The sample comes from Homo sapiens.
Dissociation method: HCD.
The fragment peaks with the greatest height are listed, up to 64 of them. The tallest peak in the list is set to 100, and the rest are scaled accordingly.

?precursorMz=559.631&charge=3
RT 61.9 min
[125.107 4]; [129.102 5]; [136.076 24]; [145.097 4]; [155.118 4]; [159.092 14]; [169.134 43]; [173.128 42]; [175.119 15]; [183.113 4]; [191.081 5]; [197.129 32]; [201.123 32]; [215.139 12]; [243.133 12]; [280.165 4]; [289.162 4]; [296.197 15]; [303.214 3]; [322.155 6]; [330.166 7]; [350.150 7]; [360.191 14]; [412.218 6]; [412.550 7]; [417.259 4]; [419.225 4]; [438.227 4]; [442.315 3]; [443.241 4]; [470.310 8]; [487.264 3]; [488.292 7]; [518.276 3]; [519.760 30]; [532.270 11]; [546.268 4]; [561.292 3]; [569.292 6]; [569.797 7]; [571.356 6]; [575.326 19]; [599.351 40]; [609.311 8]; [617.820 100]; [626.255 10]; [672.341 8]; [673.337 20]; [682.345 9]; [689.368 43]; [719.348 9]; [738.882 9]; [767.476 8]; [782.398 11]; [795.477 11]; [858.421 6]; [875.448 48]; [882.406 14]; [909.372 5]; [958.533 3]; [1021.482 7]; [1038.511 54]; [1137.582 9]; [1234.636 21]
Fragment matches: 136.08 imm. Y | 159.09 imm. W | 169.13 internal-PV-28 | 173.13 a2 | 175.12 y1 | 183.11 b2-18 | 197.13 internal-PV | 201.12 b2 | 215.14 internal-LE-28 | 243.13 internal-LE | 296.20 b3-18 | 303.21 y2 | 322.16 internal-YW-28 | 330.17 internal-SLE | 350.15 internal-YW | 360.19 internal-PVY | 417.26 y3 | 438.23 y7(2+) | 488.29 y4 | 519.76 y8(2+) | 546.27 internal-PVYW | 569.29 y9(2+) | 569.80 y9(2+) isotope | 575.33 y5 | 609.31 y10-17(2+) | 617.82 y10(2+) | 672.34 y6-17 | 673.34 y11-18(2+) | 682.35 y11(2+) | 689.37 y6 | 738.88 y12(2+) | 782.40 y13(2+) | 858.42 y7-17 | 875.45 y7 | 1021.48 y8-17 | 1038.51 y8 | 1137.58 y9 | 1234.64 y10
Call: LSLEPVYWNSANKR, 0.99
Mods: none
Elemental formula: C76H117N21O22
Calculated mass: 1675.8682 Da
Bonds covered: 13 of 13
Protein match: Ephrin-B3 (EFNB3, Q15768)
Protein's organism: Homo sapiens
Order taken from the database: none